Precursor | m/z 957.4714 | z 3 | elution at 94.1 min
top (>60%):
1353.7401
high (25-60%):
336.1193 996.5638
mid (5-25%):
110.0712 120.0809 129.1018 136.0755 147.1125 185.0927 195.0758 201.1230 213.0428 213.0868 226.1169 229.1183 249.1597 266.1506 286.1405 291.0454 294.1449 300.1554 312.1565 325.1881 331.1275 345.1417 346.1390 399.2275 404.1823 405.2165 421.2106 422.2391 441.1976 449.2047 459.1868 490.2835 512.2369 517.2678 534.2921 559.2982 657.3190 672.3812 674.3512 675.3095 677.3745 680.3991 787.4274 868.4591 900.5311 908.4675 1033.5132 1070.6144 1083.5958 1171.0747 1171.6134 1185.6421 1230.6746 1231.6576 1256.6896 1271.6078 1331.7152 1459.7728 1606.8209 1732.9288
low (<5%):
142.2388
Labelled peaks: immonium H at 110.0712, immonium F at 120.0809, y1-H2O at 129.1018, immonium Y at 136.0755, y1 at 147.1125, b2-H2O at 213.0868, int(VEA) at 300.1554, b3-H2O at 312.1565, int(PQV) at 325.1881, int(SEQ) at 345.1417, y3-NH3 at 405.2165, y3 at 422.2391, b4-H2O at 441.1976, b5-H2O at 512.2369, y4 at 559.2982, y5 at 672.3812, y8 at 996.5638, y9 at 1083.5958, y19++ at 1171.0747, y10 at 1230.6746, y11 at 1331.7152, y12 at 1459.7728, y13 at 1606.8209
ID: ETVEAYINSEQFQTFSPQVLHQFK [probable]
Mods: none
Chemical formula: C131H192N32O41
Monoisotopic mass: 2869.3923 Da
Precursor mass error: +0.0 ppm
Intensity explained: 38%
Cleavages seen: 11 of 23
Protein: leucine--tRNA ligase (TGME49_292080, S8GI40)
Taxon: Toxoplasma gondii
Measured neutral mass: 2869.392 Da
Order not shown by the fragments: E1-A5, Y6-Q11, P17-V19, Q22-F23

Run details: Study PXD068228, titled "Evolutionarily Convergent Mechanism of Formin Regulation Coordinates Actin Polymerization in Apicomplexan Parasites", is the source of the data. In terms of species, the sample is from Toxoplasma gondii ME49. Conditions of this sample: strain: ME49; extract: in-gel tryptic digest. Enzyme: trypsin. Instrument: Orbitrap Eclipse.